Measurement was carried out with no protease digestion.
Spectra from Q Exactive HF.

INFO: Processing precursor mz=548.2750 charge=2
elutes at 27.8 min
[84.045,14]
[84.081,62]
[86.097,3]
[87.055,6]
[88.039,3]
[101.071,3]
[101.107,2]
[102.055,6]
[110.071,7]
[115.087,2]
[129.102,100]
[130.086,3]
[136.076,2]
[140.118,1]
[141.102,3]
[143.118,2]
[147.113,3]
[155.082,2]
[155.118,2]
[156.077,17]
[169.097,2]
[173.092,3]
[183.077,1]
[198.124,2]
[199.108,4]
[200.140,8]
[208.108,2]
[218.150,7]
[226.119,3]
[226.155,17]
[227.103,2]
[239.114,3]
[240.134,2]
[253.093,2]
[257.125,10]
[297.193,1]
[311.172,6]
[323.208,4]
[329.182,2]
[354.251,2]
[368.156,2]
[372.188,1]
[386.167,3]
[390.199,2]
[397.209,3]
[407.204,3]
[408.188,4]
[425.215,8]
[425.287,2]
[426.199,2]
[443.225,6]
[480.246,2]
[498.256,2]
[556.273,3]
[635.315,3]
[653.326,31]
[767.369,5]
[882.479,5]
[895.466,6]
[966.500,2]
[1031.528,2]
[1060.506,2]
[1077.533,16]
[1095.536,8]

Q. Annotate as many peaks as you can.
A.
156.077,y1
257.125,y2
386.167,y3
556.273,y5
653.326,y6
767.369,y7
895.466,y8
966.500,y9
329.182,b3
443.225,b4
239.114,y2-H2O
368.156,y3-H2O
635.315,y6-H2O
183.077,b2-H2O
311.172,b3-H2O
425.215,b4-H2O
426.199,b4-NH3
102.055,a1
173.092,a2
397.209,int(PGLE)
498.256,int(PGLET)
84.045,imm E-H2O
84.081,imm K-NH3
86.097,imm L/I
87.055,imm N
101.107,imm K
110.071,imm H

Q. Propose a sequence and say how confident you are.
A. EAKNPGLETH (confidence 99%)

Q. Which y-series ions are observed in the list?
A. y1, y2, y3, y5, y6, y7, y8 and y9.